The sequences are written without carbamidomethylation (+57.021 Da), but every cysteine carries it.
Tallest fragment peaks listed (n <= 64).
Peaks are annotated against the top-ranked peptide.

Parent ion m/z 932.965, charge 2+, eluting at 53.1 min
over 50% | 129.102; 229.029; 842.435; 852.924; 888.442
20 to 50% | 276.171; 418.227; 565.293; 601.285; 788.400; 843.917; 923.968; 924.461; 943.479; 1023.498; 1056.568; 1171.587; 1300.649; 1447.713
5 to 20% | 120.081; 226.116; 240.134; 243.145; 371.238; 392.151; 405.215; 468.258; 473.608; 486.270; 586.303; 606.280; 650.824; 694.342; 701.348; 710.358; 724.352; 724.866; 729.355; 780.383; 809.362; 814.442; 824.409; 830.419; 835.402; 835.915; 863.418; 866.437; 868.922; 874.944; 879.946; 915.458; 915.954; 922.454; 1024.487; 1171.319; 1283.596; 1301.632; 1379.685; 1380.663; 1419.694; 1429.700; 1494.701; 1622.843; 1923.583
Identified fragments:
- y4, 418.227
- y5, 565.293
- y6, 694.342
- y7, 809.362
- y8, 922.454
- y9, 1023.498
- y12, 1379.685
- y13, 1494.701
- y15 2+, 868.922
- b2, 243.145
- b3, 371.238
- b4, 486.270
- b5, 601.285
- b6, 729.355
- b7, 842.435
- b8, 943.479
- b9, 1056.568
- b10, 1171.587
- b10 2+, 586.303
- b11, 1300.649
- b11 2+, 650.824
- b12, 1447.713
- b12 2+, 724.352
- b13 2+, 788.400
- b14 2+, 852.924
- b15 2+, 888.442
- b2-NH3, 226.116
- b4-H2O, 468.258
- b11-NH3, 1283.596
- b12-H2O, 1429.700
- b14-H2O 2+, 843.917
- b15-NH3 2+, 879.946
- a7, 814.442
- parent-H2O 2+, 923.968
- parent-NH3 2+, 924.461
- FK internal, 276.171
- EFK internal, 405.215
- F immonium, 120.081
Rank 1: KNKDDQITLDEFKEAA
Confidence in the match: 0.99
Modifications: none
Molecular formula: C80H129N21O30
Calculated mass: 1863.9214 Da
Intensity explained: 70%
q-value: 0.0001
Taxon: Homo sapiens
Order taken from the database: none

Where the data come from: Sample from Homo sapiens. The sample: material: frontal cortex; clinical group: Alzheimer's disease. Proteins were digested with Lys-N. The instrument in this experiment was Orbitrap Eclipse; ions were fragmented by HCD.